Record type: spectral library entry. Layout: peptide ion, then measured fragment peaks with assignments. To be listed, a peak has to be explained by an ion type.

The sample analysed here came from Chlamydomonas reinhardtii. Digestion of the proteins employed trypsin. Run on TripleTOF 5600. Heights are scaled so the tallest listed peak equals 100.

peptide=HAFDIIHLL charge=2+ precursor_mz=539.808
110.069, 80.0 [Imm-H];
209.104, 20.0 [b_2];
251.150, 20.0 [int IH];
382.248, 20.0 [y_3];
417.716, 20.0 [b_7^2+];
471.202, 40.0 [b_4];
584.290, 20.0 [b_5];
697.368, 100.0 [b_6];
870.525, 20.0 [y_7]
Est. probability: 0.99

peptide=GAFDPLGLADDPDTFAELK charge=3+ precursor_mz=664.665
260.195, 37.0 [y_2];
276.133, 11.9 [b_3];
371.230, 13.5 [y_3-18];
389.242, 11.7 [y_3];
391.164, 23.1 [b_4];
451.740, 12.2 [y_8-18^2+];
460.279, 30.7 [y_4];
460.745, 47.6 [y_8^2+];
488.219, 6.8 [b_5];
518.261, 12.3 [y_9^2+];
601.308, 17.9 [b_6];
607.355, 32.5 [y_5];
611.296, 10.9 [y_11^2+];
658.333, 27.5 [b_7];
708.408, 42.8 [y_6];
753.410, 9.2 [b_8-18];
771.421, 72.6 [b_8];
801.427, 7.4 [y_15^2+];
805.428, 6.5 [y_7-18];
823.440, 37.8 [y_7];
824.420, 9.6 [b_9-18];
842.462, 8.1 [b_9];
902.454, 8.6 [y_8-18];
920.494, 100.0 [y_8];
1035.527, 24.2 [y_9];
1072.526, 9.2 [b_11];
1221.592, 13.0 [y_11];
1391.711, 6.0 [y_13]
Est. probability: 0.99

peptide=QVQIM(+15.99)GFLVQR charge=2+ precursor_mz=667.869
200.142, 16.4 [a_2];
210.125, 16.4 [b_2-18];
228.134, 32.9 [b_2];
303.180, 32.9 [y_2];
338.179, 32.9 [b_3-18];
339.167, 49.3 [b_3-17];
356.198, 32.9 [b_3];
402.251, 16.4 [y_3];
452.255, 32.9 [b_4-17];
515.334, 32.9 [y_4];
599.284, 16.4 [b_5-17];
658.866, 100.0 [precursor-18^2+];
659.349, 16.4 [precursor-17^2+];
662.395, 16.4 [y_5];
719.422, 65.8 [y_6];
802.458, 49.3 [y_7-64];
866.459, 49.3 [y_7];
915.541, 16.4 [y_8-64];
979.547, 16.4 [y_8];
1043.603, 49.3 [y_9-64];
1107.587, 32.9 [y_9]
Est. probability: 0.99